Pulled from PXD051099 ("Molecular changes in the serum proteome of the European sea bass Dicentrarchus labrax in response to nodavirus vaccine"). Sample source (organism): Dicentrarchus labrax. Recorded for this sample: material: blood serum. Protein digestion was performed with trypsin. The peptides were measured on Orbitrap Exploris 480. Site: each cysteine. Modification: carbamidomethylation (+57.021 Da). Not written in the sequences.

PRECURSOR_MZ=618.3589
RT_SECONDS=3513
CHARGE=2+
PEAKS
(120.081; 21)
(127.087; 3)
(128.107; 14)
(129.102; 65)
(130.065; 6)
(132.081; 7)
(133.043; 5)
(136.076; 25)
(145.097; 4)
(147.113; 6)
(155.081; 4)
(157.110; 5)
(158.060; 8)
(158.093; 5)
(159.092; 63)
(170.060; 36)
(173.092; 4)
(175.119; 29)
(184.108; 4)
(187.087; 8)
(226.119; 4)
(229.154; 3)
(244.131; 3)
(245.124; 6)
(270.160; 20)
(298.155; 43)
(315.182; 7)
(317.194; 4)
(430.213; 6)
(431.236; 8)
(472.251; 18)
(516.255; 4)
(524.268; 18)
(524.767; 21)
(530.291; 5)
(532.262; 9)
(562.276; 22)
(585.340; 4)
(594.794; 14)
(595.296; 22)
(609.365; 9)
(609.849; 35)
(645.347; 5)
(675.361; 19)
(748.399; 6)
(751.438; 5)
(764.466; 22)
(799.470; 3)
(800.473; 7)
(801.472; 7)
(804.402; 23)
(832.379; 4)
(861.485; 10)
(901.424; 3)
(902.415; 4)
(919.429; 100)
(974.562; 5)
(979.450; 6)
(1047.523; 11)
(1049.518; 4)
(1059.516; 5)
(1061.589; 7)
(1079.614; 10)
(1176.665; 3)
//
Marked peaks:
136.08 → immonium Y
157.11 → y1-H2O
158.09 → y1-NH3
175.12 → y1
245.12 → y2-NH3
317.19 → y5-H2O²⁺
472.25 → b4
585.34 → b5
609.85 → precursor-NH3²⁺
748.40 → b6
764.47 → y6
861.49 → b7
974.56 → b8
1061.59 → b9
1079.61 → y9
Sequences that fit:
  RSLDLYLLSR (confidence 0.99)
Mods: none; Molecular formula: C55H94N16O16; Precursor error: -0.1 ppm; Share of listed intensity explained: 22%; Protein match: Apolipoprotein M (A0A8P4K815); Residues: 123-132; Taxon: Dicentrarchus labrax; Order not shown by the fragments: S2-D4